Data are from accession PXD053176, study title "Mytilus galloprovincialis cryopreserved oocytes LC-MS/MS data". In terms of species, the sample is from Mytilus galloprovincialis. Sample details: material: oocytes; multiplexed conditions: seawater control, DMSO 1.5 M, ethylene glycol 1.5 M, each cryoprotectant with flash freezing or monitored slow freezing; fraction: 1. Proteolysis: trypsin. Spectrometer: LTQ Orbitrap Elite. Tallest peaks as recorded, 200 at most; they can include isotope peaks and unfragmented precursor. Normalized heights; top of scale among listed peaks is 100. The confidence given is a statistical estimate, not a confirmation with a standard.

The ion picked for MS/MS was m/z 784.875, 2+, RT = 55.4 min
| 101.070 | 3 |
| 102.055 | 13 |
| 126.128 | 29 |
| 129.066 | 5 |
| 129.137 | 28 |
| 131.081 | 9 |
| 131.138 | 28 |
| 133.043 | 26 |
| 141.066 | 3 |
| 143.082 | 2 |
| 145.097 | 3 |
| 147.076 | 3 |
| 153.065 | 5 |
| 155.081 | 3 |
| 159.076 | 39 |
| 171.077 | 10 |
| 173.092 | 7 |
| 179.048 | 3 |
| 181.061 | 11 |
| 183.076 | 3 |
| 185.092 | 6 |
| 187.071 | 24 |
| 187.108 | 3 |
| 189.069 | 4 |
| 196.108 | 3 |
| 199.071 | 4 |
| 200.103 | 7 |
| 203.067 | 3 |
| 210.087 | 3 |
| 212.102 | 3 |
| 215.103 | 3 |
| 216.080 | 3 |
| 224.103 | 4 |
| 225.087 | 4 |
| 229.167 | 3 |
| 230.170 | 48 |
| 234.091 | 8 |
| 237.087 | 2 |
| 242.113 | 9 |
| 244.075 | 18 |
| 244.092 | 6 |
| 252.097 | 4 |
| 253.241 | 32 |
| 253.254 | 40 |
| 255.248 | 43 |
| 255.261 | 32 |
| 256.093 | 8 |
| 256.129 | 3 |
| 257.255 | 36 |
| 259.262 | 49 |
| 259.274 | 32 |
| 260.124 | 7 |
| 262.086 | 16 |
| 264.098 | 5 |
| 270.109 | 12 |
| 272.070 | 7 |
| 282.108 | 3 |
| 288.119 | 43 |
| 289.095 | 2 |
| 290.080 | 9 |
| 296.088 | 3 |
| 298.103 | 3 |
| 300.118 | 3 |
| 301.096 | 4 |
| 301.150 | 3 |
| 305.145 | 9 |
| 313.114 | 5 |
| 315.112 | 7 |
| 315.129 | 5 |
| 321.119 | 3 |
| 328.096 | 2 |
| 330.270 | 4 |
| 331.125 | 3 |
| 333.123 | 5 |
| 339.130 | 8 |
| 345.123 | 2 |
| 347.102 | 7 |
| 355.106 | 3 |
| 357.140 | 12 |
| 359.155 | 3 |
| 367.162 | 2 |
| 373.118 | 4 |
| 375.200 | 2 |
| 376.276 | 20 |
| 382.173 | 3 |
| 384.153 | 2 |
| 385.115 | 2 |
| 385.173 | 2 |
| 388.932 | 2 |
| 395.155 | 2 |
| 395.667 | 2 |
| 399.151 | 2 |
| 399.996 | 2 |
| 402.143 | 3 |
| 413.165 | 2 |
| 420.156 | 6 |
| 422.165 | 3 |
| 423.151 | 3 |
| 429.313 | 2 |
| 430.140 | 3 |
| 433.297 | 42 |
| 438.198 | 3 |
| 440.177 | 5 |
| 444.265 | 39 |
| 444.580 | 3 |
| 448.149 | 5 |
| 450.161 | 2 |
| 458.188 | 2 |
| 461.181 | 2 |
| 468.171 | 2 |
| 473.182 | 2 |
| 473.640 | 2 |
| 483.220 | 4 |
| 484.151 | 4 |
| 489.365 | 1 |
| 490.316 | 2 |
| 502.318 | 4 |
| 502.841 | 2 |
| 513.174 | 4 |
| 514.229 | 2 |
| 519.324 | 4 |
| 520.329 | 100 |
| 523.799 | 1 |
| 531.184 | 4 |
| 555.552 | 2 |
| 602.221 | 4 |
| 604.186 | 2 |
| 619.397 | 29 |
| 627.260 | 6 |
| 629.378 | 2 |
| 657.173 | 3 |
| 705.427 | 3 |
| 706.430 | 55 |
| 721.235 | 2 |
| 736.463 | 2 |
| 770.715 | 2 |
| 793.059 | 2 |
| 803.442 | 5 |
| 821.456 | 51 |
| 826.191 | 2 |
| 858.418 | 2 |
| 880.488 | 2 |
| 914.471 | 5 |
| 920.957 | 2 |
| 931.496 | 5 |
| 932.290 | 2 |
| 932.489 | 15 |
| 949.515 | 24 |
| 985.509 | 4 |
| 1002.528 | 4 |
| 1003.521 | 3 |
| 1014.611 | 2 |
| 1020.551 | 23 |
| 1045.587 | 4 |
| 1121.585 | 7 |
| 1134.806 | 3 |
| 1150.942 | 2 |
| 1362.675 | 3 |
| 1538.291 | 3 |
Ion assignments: 376.276 -> y1 | 433.297 -> y2 | 520.329 -> y3 | 619.397 -> y4 | 706.430 -> y5 | 821.456 -> y6 | 949.515 -> y7 | 1020.551 -> y8 | 159.076 -> b2 | 288.119 -> b3 | 448.149 -> b4 | 502.318 -> y3-H2O | 803.442 -> y6-H2O | 931.496 -> y7-H2O | 932.489 -> y7-NH3 | 141.066 -> b2-H2O | 270.109 -> b3-H2O | 430.140 -> b4-H2O | 531.184 -> b5-H2O | 602.221 -> b6-H2O | 260.124 -> a3 | 420.156 -> a4 | 145.097 -> TA-CO internal | 155.081 -> TA-H2O internal | 173.092 -> TA internal | 187.071 -> GE internal | 187.108 -> SV internal | 200.103 -> AQ internal | 203.067 -> DS internal | 234.091 -> C(+57.02)T-CO internal | 244.075 -> C(+57.02)T-H2O internal | 244.092 -> QD internal | 262.086 -> C(+57.02)T internal | 272.070 -> EC(+57.02)-H2O internal | 290.080 -> EC(+57.02) internal | 301.150 -> TAQ internal | 313.114 -> QDS-H2O internal | 315.112 -> C(+57.02)TA-H2O internal | 315.129 -> AQD internal | 331.125 -> QDS internal | 333.123 -> C(+57.02)TA internal | 347.102 -> GEC(+57.02) internal | 461.181 -> C(+57.02)TAQ internal | 101.070 -> Q immonium | 102.055 -> E immonium | 133.043 -> C(cam) immonium | 230.170 -> intact tag | 126.128 -> tag reporter | 129.137 -> tag reporter | 131.138 -> tag reporter
Top candidate: TGEC(+57.02)TAQDSVSGK(+229.16) [0.99]
Backbone bonds with an ion: 11 of 12 | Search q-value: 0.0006 | Source protein: Insulin-like growth factor 2 receptor (MGAL_10B031949, A0A8B6CYI6)